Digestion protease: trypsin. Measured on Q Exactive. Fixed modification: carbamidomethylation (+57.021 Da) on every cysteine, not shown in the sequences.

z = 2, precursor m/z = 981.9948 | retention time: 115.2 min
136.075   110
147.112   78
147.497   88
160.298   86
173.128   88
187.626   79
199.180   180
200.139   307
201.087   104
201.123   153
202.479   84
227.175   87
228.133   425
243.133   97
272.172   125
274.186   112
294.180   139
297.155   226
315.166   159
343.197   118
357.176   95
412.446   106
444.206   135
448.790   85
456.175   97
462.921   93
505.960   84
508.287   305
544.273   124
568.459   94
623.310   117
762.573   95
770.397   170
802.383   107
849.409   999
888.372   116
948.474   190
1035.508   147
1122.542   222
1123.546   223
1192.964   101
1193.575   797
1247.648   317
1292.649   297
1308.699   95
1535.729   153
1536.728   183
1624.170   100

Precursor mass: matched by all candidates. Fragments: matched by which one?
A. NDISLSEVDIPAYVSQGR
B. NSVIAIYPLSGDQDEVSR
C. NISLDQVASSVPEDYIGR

C, namely NISLDQVASSVPEDYIGR. b and y ions matched in the spectrum: 0 for A, 0 for B and 12 for C.

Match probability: 99%
Assignments: 136.075 imm(Y); 173.128 internal IS-CO; 200.139 a2+; 201.123 internal IS; 228.133 b2+; 297.155 b3-H2O+; 315.166 b3+; 357.176 internal LDQ; 444.206 internal SLDQ; 508.287 y4+; 623.310 y5+; 770.397 b7+; 849.409 y7+; 948.474 y8+; 1035.508 y9+; 1122.542 y10+; 1123.546 y10+ isotope; 1193.575 y11+; 1292.649 y12+; 1535.729 y14+; 1536.728 y14+ isotope